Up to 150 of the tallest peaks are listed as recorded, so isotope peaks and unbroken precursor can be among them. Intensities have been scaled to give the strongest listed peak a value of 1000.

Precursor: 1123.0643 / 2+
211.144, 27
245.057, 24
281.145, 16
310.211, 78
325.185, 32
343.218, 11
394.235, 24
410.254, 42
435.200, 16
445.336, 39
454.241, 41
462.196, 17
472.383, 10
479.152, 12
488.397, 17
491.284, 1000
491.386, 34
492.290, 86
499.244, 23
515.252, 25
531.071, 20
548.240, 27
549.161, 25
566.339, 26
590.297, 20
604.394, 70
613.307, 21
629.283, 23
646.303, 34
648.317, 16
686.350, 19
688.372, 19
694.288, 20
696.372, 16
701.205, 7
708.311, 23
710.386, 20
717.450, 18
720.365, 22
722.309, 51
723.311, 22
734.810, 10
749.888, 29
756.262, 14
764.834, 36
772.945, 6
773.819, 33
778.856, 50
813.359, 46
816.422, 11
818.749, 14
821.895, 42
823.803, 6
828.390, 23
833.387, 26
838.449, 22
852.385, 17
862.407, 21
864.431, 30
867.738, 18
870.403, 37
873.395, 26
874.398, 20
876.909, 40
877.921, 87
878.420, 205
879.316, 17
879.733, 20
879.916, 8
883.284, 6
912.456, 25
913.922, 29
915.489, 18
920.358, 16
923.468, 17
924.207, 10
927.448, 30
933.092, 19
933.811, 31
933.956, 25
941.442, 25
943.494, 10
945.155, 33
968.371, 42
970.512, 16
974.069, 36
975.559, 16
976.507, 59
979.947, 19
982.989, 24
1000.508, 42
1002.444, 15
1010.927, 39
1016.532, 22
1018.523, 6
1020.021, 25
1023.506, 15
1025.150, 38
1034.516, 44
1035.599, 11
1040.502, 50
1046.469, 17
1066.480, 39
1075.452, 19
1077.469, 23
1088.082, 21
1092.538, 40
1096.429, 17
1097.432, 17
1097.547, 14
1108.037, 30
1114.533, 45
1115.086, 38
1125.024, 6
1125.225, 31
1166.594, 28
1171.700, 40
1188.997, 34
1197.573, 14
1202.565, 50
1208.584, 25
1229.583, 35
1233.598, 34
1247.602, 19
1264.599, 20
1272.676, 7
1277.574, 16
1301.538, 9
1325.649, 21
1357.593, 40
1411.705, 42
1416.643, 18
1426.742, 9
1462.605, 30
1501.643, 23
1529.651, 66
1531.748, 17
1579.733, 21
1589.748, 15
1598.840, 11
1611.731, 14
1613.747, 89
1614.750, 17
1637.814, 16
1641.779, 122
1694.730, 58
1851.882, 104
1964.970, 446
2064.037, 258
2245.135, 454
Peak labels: nothing assigned
Leading candidate: none found
Measured neutral mass: 2244.114 Da

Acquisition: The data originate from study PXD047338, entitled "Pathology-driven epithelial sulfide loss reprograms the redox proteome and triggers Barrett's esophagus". Organism: Homo sapiens. Experimental condition: material: esophageal biopsy. Protease: trypsin. Source instrument: timsTOF Pro 2.